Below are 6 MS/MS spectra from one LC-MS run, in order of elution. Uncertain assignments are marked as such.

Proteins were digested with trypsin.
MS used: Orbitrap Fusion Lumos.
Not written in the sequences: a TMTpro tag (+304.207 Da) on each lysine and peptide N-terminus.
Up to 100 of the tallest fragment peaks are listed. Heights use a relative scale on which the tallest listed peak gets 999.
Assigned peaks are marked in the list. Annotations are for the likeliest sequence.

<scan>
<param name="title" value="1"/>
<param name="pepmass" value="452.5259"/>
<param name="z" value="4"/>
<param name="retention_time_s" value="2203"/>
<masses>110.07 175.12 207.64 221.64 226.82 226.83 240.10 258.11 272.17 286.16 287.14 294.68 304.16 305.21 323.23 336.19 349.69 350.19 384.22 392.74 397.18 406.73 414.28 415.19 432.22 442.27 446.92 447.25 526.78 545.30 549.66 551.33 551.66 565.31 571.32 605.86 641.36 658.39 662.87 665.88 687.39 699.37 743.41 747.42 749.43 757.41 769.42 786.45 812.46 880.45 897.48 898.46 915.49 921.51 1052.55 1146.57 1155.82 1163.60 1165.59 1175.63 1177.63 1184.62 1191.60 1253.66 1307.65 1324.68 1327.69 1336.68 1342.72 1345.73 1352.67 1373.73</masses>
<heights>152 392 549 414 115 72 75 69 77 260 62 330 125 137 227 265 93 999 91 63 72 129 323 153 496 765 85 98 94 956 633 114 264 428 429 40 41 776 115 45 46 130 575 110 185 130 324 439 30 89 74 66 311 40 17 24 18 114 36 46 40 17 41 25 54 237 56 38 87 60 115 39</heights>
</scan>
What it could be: unidentified
Observed mass: 1806.074 Da

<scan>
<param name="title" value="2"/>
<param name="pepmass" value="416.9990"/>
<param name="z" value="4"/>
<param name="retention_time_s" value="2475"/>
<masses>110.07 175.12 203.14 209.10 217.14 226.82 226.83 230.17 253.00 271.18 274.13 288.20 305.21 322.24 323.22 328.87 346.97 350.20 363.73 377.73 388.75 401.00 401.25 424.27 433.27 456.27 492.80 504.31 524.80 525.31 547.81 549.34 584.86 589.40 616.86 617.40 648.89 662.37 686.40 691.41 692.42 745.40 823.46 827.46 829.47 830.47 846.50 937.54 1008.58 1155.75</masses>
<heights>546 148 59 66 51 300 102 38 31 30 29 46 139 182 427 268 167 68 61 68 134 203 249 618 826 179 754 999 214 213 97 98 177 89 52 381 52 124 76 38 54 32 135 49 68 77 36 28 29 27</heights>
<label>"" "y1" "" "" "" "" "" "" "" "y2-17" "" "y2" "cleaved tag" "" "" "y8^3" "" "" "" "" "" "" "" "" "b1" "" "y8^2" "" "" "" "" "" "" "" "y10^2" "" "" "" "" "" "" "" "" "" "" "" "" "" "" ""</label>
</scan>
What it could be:
1. QTFLLRNEAIR [less likely, 30%]
Observed mass: 1663.967 Da

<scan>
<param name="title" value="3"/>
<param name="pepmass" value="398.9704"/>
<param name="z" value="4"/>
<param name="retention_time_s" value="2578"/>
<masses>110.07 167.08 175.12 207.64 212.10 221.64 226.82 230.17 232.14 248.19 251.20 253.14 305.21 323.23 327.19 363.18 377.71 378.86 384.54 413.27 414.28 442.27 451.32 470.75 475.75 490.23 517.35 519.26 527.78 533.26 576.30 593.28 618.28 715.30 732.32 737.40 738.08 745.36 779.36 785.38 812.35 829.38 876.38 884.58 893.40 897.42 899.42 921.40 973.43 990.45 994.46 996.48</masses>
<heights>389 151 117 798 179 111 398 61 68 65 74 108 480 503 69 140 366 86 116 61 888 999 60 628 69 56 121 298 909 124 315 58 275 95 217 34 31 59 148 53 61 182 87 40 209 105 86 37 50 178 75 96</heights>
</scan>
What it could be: no reliable match
Observed mass: 1591.852 Da

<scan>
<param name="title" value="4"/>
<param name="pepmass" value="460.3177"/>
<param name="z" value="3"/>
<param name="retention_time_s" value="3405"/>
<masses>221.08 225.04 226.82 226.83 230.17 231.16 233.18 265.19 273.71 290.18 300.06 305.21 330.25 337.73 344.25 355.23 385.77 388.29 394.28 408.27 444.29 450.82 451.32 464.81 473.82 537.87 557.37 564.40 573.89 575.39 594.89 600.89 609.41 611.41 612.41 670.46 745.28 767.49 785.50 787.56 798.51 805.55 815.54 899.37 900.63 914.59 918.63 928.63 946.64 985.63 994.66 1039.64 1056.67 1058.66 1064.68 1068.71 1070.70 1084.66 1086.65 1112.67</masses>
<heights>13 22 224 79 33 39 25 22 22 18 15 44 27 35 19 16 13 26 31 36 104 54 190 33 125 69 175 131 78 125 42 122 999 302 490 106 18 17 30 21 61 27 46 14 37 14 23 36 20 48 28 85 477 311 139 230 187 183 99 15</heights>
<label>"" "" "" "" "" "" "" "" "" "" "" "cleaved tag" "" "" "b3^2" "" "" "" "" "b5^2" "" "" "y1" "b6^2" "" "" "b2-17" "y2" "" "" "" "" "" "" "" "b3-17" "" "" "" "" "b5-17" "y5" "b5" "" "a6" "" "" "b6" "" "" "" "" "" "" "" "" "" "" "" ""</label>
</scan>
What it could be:
1. LRLGALK [about even, 45%]
Observed mass: 1377.931 Da

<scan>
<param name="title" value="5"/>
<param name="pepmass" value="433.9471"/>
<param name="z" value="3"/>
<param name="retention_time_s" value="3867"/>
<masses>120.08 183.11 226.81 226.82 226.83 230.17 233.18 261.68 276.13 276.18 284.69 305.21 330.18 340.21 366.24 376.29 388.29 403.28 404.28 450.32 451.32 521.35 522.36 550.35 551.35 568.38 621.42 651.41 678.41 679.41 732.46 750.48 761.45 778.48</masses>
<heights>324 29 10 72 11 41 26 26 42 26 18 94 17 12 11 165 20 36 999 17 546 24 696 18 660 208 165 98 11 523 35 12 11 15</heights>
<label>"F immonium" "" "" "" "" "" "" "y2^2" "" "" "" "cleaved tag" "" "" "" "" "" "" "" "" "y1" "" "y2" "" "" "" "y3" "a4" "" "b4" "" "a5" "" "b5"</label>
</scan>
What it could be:
1. GFAVVAK [less likely, 35%]
Observed mass: 1298.819 Da

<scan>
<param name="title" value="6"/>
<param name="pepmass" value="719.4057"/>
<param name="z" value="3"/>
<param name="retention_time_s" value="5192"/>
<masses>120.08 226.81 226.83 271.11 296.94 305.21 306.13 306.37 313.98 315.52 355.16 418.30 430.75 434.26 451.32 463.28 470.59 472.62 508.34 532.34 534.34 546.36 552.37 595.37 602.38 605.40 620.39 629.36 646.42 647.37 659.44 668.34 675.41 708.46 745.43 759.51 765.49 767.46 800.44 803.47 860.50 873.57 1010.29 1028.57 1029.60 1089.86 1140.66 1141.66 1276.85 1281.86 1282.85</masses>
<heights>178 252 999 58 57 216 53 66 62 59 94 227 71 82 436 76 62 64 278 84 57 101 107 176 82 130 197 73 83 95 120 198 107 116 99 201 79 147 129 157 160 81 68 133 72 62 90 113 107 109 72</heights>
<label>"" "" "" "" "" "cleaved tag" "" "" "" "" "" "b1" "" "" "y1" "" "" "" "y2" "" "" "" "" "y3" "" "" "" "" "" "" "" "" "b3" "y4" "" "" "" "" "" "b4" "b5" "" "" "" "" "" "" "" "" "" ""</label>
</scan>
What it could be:
1. IAWQGMTNELLSGK [almost certain, 99%]
Mods: only the fixed ones | Theoretical neutral mass: 2155.1957 Da | Mass error: -0.2 ppm | Cleavages seen: 8 of 13 | Observed mass: 2155.195 Da | Order not shown by the fragments: A2-W3, M6-L10